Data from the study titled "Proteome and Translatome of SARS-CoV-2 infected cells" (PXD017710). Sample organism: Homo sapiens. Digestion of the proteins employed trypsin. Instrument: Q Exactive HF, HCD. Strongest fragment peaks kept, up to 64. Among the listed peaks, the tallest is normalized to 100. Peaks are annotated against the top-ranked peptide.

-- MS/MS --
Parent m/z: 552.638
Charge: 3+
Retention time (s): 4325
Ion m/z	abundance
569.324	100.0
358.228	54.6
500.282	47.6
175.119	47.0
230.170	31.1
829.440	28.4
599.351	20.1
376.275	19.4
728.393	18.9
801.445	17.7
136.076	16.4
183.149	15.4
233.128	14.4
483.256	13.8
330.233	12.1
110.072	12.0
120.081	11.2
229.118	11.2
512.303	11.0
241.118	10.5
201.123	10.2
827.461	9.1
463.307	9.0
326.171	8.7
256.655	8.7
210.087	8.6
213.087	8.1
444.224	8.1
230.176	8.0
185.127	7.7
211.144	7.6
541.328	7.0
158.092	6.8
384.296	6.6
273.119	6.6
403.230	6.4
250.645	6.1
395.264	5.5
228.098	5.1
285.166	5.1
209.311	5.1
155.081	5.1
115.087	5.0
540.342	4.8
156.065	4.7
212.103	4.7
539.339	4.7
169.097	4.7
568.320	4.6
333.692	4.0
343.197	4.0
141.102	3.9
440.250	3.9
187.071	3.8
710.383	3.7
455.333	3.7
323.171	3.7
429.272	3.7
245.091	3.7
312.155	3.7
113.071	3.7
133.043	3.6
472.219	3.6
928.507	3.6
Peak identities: 136.076 (immonium Y), 155.081 (int(PG)), 158.092 (y1-NH3), 175.119 (y1), 183.149 (int(PL-CO)), 201.123 (int(VE-CO)), 211.144 (int(PL)), 212.103 (int(PGG)), 229.118 (int(VE)), 230.170 (whole tag), 250.645 (y4^2), 273.119 (y2-NH3), 326.171 (int(EVP)), 330.233 (a1), 358.228 (b1), 403.230 (y3), 472.219 (int(PGGPY)), 483.256 (y4-NH3), 500.282 (y4), 512.303 (b3), 541.328 (a4), 569.324 (b4), 599.351 (y5), 710.383 (y6-H2O), 728.393 (y6), 801.445 (a6), 827.461 (y7), 829.440 (b6), 928.507 (b7)
Putative peptide: [TMT6plex]-QPGGPYVEVPLDR
Confidence: secure
Elemental formula: C72[13C]4H119N18[15N]O22
Calculated mass: 1654.8882 Da
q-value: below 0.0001
Observed mass: 1654.892 Da
Stretches of unproven order: P2-G3, P5-Y6, L11-D12